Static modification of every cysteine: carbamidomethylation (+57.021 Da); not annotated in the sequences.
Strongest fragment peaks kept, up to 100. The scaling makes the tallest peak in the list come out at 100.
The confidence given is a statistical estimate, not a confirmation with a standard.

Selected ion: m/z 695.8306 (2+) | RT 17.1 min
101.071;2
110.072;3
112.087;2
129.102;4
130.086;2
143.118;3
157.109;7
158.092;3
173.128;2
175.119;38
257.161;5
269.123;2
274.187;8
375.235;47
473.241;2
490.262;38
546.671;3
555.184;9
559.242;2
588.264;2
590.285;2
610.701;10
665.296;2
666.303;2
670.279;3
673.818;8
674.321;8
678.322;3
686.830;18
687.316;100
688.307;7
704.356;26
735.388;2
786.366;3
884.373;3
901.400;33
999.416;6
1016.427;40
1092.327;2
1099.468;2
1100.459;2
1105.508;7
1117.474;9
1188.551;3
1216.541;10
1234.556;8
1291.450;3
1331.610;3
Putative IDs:
1) REASQDVDDTVR [very high]
Mods: none
Error: -1.3 ppm
Explained intensity: 62%
Bonds covered: 7 of 11
Identified fragments: 101.07 = immonium Q, 112.09 = immonium R-NH3, 157.11 = y1-H2O, 158.09 = y1-NH3, 175.12 = y1, 257.16 = y2-NH3, 269.12 = b2-NH3, 274.19 = y2, 375.24 = y3, 490.26 = y4, 559.24 = b10²⁺, 588.26 = y5-NH3, 670.28 = b6-NH3, 686.83 = precursor-H2O²⁺, 704.36 = y6, 884.37 = b8-NH3, 901.40 = b8, 1016.43 = b9, 1099.47 = b10-H2O, 1105.51 = y10, 1117.47 = b10, 1188.55 = a11, 1216.54 = b11, 1234.56 = y11

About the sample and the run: Species sampled: Methylocystis hydrogenophila. Sample details: strain: SC2; material: cells. The proteins underwent trypsin digestion. Instrument: Q Exactive.